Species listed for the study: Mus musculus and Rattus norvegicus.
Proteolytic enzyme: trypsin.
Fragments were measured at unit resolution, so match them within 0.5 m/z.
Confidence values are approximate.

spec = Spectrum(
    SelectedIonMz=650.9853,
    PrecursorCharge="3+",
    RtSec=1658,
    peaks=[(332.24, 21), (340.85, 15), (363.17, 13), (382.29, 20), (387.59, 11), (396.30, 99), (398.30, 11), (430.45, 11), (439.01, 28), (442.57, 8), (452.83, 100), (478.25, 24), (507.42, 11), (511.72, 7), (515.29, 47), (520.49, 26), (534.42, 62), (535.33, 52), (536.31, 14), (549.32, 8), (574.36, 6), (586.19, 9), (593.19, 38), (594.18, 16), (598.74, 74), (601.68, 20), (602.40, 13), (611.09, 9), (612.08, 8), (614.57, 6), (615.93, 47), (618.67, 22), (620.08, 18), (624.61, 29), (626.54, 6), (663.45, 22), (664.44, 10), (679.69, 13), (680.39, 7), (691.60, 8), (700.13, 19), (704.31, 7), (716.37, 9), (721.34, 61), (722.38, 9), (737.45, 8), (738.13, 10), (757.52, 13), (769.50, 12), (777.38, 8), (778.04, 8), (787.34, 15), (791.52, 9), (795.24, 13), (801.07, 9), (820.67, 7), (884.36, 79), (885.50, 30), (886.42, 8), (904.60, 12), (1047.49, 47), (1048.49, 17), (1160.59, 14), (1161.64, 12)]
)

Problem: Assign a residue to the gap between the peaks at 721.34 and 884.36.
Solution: Gap: 163.02 | Match: tyrosine (Y) | Residue mass: 163.06

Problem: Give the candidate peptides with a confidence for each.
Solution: RLQHQQLYYQDDSTR (confident, 99%)

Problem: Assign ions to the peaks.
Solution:
m/z 332.24: b5++
m/z 363.17: y3
m/z 396.30: b6++
m/z 398.30: b3
m/z 442.57: y7++
m/z 452.83: b7++
m/z 478.25: y4
m/z 534.42: b8++
m/z 593.19: y5
m/z 594.18: y5 isotope
m/z 615.93: b9++
m/z 663.45: b5
m/z 664.44: b5 isotope
m/z 704.31: y6-NH3
m/z 721.34: y6
m/z 722.38: y6 isotope
m/z 737.45: b11++
m/z 777.38: y12++
m/z 791.52: b6
m/z 795.24: b12++
m/z 884.36: y7
m/z 885.50: y7 isotope
m/z 904.60: b7
m/z 1047.49: y8
m/z 1048.49: y8 isotope
m/z 1160.59: y9
m/z 1161.64: y9 isotope

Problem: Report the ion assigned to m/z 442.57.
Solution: The annotation at m/z 442.57 is y7++, which stands for the last 7 residues (YQDDSTR), charge 2+.

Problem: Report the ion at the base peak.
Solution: m/z 452.83 is b7++: the first 7 residues (RLQHQQL), charge 2+.

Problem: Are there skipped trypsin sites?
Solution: The peptide has 1, after R1.

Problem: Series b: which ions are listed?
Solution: b3, b5, b6, b7, b8, b9, b11 and b12.